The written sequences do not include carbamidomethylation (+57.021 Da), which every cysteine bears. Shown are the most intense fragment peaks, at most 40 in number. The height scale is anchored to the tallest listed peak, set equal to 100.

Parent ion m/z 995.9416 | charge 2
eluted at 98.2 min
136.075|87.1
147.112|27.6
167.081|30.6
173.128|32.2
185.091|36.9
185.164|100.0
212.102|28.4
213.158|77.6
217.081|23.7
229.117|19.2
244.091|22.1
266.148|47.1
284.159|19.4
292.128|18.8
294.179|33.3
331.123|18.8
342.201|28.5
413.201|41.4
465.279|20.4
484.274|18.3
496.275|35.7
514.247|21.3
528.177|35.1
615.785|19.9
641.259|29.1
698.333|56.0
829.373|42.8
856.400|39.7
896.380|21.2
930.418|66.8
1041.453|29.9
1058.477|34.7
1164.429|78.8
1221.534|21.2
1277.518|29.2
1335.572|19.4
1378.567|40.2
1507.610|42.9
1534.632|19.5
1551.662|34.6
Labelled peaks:
1164.429 y10
1507.610 y13
1378.567 y12
173.128 a2
1277.518 y11
147.112 y1
484.274 b5
Call: SLPSVETLGCTSVICSDK + a potassium ion in place of a proton (+37.956 Da) (site open)
Reliability: 40%
Next best: none in contention
Neutral mass: 1989.869 Da

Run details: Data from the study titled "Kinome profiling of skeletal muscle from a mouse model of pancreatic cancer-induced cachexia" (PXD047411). The sample was taken from Mus musculus. The protease used was trypsin. Acquisition: HCD on Q Exactive HF.